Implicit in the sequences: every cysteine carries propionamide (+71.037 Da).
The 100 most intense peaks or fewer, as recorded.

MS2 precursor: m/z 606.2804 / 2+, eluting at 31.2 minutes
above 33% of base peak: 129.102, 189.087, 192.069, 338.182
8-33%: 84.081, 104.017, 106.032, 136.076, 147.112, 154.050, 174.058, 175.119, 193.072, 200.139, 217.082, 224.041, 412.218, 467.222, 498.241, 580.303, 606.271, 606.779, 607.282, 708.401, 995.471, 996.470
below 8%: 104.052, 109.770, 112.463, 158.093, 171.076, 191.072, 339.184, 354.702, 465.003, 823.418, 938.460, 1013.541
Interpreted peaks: immonium K-NH3 84.081; immonium Y 136.076; y1-NH3 158.093; y1 175.119; a2 189.087; b2 217.082; y2 338.182; y2 M+1 339.184; y5^2+ 354.702; y6^2+ 412.218; y3 467.222; y8^2+ 498.241; y4 580.303; y5 708.401; y6 823.418; y7 938.460; y8 995.471; y8 M+1 996.470
Proposed sequence: SEGDDKIEYR, 99%
Mods: none
Chemical formula: C50H78N14O21
Calculated monoisotopic mass: 1210.5466 Da
Share of listed intensity explained: 45%
Cleavages seen: 8 of 9
Source protein: rRNA 2'-O-methyltransferase fibrillarin (Fbl, P35550)
Location: 132-141
Protein's organism: Mus musculus
Specificity: one end was not made by the enzyme

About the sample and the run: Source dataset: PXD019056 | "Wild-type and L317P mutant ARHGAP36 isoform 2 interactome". The sample material stems from Mus musculus. Experimental condition: strain: NIH-3T3; material: fibroblast cells; treatment: retroviral transduction of ARHGAP36-LAP; time: 24 hours after transduction; medium: DMEM with 10% calf serum; extract: LAP tandem affinity purification (anti-GFP and S-protein beads), on-bead digest. The proteins had been digested by trypsin.